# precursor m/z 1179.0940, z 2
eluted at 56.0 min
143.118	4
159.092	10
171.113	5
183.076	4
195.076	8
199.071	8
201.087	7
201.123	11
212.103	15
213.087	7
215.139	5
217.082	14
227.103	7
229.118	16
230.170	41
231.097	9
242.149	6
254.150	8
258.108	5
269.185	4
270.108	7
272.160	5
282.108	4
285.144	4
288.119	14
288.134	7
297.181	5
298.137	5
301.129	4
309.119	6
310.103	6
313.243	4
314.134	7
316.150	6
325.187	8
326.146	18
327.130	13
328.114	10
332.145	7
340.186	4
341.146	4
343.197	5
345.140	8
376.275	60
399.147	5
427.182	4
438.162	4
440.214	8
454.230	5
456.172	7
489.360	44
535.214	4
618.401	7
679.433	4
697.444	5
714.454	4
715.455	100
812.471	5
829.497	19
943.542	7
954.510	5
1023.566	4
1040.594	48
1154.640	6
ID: VESEAGLTETWNPNNPELK(+229.16), probability 99%
Molecular formula: C100[13C]4H162N25[15N]O36; Monoisotopic mass: 2356.1750 Da; Bond coverage: 10 of 18; Neutral mass: 2356.173 Da
Peak annotations:
mz,ion
143.118,int. GL-CO
159.092,immonium W
171.113,int. GL
183.076,int. EA-H2O
199.071,int. ES-H2O
201.087,int. EA
201.123,a2
212.103,int. NP
213.087,int. TE-H2O
215.139,int. LT
217.082,int. ES
227.103,int. PE
229.118,b2
230.170,whole tag
231.097,int. TE
242.149,int. AGL
254.150,int. GLT-H2O
258.108,int. EAG
270.108,int. SEA-H2O
272.160,int. GLT
288.119,int. SEA
288.134,int. TW
298.137,b3-H2O
301.129,int. WN
314.134,int. TET-H2O
316.150,b3
326.146,int. NPN
332.145,int. TET
340.186,int. PEL
341.146,int. NPE
343.197,int. AGLT
345.140,int. SEAG
376.275,y1
427.182,b4-H2O
454.230,int. NPEL
489.360,y2
618.401,y3
697.444,y4-H2O
715.455,y4
812.471,y5-NH3
829.497,y5
943.542,y6
1023.566,y7-NH3
1040.594,y7
1154.640,y8

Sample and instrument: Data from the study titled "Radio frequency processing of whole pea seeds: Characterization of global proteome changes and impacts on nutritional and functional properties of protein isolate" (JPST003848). Taxonomy: Lathyrus oleraceus subsp. oleraceus. Experimental condition: material: seed protein isolate. Digestion of the proteins employed trypsin. Instrument and fragmentation method: Q Exactive, HCD.